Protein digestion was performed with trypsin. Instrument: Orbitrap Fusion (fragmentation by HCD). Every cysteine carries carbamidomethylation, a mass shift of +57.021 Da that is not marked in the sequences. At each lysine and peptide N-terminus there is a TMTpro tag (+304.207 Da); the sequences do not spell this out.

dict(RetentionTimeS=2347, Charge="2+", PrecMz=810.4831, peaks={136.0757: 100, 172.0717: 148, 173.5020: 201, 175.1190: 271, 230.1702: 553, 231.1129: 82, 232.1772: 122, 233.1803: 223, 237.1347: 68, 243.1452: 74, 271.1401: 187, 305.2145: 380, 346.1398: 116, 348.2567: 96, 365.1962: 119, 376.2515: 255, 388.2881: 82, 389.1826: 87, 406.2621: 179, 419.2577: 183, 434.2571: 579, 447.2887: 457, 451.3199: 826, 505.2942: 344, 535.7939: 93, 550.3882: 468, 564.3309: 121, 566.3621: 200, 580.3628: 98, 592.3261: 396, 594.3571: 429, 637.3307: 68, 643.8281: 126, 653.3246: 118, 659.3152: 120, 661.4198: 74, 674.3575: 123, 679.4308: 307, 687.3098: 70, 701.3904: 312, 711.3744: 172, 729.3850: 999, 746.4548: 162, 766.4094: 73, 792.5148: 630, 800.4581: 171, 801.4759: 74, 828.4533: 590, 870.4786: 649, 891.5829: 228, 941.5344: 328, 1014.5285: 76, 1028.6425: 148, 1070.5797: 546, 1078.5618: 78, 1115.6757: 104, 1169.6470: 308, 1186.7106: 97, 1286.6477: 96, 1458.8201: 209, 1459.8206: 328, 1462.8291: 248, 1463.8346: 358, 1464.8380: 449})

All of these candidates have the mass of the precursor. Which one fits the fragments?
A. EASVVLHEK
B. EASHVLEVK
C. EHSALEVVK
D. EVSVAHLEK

Best fit: B

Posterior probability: 99%
Annotation: 729.3850 -> b4, 451.3199 -> y1, 792.5148 -> y4, 828.4533 -> b5, 434.2571 -> b1, 1070.5797 -> b7, 550.3882 -> y2, 592.3261 -> b3, 305.2145 -> intact tag, 505.2942 -> b2, 941.5344 -> b6, 701.3904 -> a4, 1169.6470 -> b8, 679.4308 -> y3, 891.5829 -> y5, 406.2621 -> a1, 711.3744 -> b4-H2O, 800.4581 -> a5, 1028.6425 -> y6, 564.3309 -> a3, 365.1962 -> b4²⁺, 1115.6757 -> y7, 1186.7106 -> y8, 535.7939 -> b7²⁺, 661.4198 -> y3-H2O, 801.4759 -> precursor-H2O²⁺, 237.1347 -> HV internal